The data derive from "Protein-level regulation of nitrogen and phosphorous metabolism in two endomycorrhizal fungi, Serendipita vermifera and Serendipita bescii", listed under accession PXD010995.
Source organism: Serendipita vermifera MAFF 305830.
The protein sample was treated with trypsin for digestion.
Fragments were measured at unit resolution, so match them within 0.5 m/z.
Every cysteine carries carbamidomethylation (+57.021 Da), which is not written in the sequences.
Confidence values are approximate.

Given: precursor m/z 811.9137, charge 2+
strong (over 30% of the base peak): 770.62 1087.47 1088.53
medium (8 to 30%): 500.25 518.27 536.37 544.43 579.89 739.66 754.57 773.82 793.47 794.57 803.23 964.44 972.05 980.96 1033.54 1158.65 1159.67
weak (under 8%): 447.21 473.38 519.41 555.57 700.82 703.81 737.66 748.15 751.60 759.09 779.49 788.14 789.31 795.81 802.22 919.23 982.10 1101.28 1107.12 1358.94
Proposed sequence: TYTVAPGDICLGISR
Match probability: 60%
Alternative assignments: none close
Assignments:
447.21 → b4-H2O
518.27 → b5-H2O
519.41 → b5-H2O iso1
536.37 → b5
544.43 → y10^2
579.89 → y11^2
803.23 → precursor-H2O^2
1087.47 → y10
1088.53 → y10 iso1
1158.65 → y11
1358.94 → y13